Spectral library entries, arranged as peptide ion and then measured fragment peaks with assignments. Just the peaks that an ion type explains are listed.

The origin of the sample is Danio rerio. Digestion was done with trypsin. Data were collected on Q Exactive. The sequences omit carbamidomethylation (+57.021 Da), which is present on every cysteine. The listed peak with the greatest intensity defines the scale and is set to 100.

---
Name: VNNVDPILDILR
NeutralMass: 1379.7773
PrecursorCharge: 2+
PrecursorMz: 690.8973
data:
  175.119: 17  # y1
  183.149: 4  # internal-PI-CO
  186.123: 16  # a2
  197.091: 7  # b2-NH3
  211.144: 5  # internal-PI
  214.119: 39  # b2
  229.093: 11  # internal-NN
  288.203: 4  # y2
  311.134: 9  # b3-NH3
  328.161: 31  # b3
  329.146: 4  # internal-NVD
  401.287: 14  # y3
  516.313: 6  # y4
  629.399: 9  # y5
  839.534: 100  # y7
  954.561: 39  # y8
  1053.635: 10  # y9
  1167.676: 9  # y10
Certainty: secure

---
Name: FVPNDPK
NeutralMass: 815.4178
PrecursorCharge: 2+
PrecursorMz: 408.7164
data:
  70.066: 45  # immonium P
  72.081: 62  # immonium V
  84.081: 18  # immonium K-NH3
  87.056: 7  # immonium N
  120.081: 100  # immonium F
  129.102: 32  # y1-H2O
  130.086: 12  # y1-NH3
  147.112: 30  # y1
  219.149: 83  # a2
  226.155: 10  # y2-H2O
  244.165: 79  # y2
  247.144: 9  # b2
  327.129: 51  # internal-PND
  570.286: 39  # y5
Certainty: probable

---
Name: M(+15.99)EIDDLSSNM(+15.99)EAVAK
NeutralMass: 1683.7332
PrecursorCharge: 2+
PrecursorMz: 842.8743
data:
  129.102: 18  # y1-H2O
  130.086: 9  # y1-NH3
  147.113: 16  # y1
  200.139: 6  # y2-H2O
  201.123: 6  # y2-NH3
  213.086: 14  # b2-CH4SO
  218.150: 36  # y2
  249.090: 53  # a2
  259.074: 41  # b2-H2O
  277.085: 100  # b2
  317.218: 16  # y3
  326.171: 28  # b3-CH4SO
  344.142: 15  # internal-IDD
  348.121: 5  # internal-M(+15.99)EA
  362.174: 8  # a3
  372.158: 10  # b3-H2O
  388.255: 20  # y4
  390.168: 85  # b3
  441.197: 8  # b4-CH4SO
  462.165: 4  # internal-NM(+15.99)EA
  505.195: 16  # b4
  517.297: 11  # y5
  556.224: 7  # b5-CH4SO
  600.336: 4  # y6-CH4SO
  602.210: 8  # b5-H2O
  620.222: 22  # b5
  664.332: 9  # y6
  669.306: 7  # b6-CH4SO
  705.313: 6  # a6
  714.381: 8  # y7-CH4SO
  733.307: 5  # b6
  778.377: 12  # y7
  801.410: 17  # y8-CH4SO
  865.407: 32  # y8
  888.441: 41  # y9-CH4SO
  952.438: 71  # y9
  1001.529: 16  # y10-CH4SO
  1065.523: 23  # y10
  1116.553: 16  # y11-CH4SO
  1180.547: 22  # y11
  1231.576: 39  # y12-CH4SO
  1295.577: 51  # y12
  1344.665: 20  # y13-CH4SO
  1408.660: 19  # y13
Certainty: secure

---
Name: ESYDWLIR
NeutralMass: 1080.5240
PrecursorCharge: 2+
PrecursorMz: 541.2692
data:
  84.045: 14  # immonium E-H2O
  86.097: 100  # immonium L/I
  88.040: 3  # immonium D
  102.055: 16  # a1
  136.075: 59  # immonium Y
  158.092: 3  # y1-NH3
  159.091: 16  # immonium W
  175.118: 20  # y1
  189.087: 7  # a2
  199.072: 6  # b2-H2O
  217.082: 5  # b2
  223.108: 7  # internal-SY-CO
  251.102: 3  # internal-SY
  279.097: 4  # internal-YD
  288.202: 13  # y2
  401.286: 16  # y3
  477.162: 3  # b4-H2O
  587.365: 21  # y4
  702.392: 19  # y5
  865.454: 6  # y6
Certainty: secure